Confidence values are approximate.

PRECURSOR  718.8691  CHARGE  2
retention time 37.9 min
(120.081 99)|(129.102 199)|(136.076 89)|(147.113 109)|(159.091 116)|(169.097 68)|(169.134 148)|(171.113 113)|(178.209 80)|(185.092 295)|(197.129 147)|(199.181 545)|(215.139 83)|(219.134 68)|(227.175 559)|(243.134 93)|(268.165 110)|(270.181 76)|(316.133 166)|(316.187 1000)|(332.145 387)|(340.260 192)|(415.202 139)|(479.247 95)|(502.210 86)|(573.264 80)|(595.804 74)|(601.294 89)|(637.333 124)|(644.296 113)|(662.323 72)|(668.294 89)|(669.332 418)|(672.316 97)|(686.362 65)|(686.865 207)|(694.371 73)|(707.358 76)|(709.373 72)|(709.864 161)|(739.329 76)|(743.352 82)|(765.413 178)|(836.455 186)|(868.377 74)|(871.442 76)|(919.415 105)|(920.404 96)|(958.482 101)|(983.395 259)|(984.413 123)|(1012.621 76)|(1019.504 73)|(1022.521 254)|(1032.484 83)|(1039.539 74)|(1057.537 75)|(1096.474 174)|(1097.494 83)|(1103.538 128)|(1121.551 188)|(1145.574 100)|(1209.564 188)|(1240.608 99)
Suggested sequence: VPAM[+15.9949]WAAKSYPSL
Certainty: 99%
PTMs: oxidation on M4 | Precursor mass error: +4.6 ppm | Intensity explained: 52% | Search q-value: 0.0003 | Measured neutral mass: 1435.724 Da
Assigned peaks:
imm Y 136.076
imm W 159.091
int. PA 169.097
a2 169.134
int. PS 185.092
b2 197.129
y2 219.134
b3 268.165
int. PAM[+15.9949] 316.133
y3 316.187
b4 415.202
y4 479.247
int. PAM[+15.9949]W 502.210
b5 601.294
y12-CH4SO++ 637.333
y12++ 669.332
b6 672.316
precursor-CH4SO++ 686.865
y6 694.371
precursor-H2O++ 709.864
b7 743.352
y7 765.413
y8 836.455
b8 871.442
b9 958.482
y9 1022.521
b10-CH4SO 1057.537
b10-H2O 1103.538
b10 1121.551
y11 1240.608

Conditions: Peptides were fragmented with HCD and the spectra were recorded on Orbitrap Fusion ETD. These are synthetic peptides, not a digest.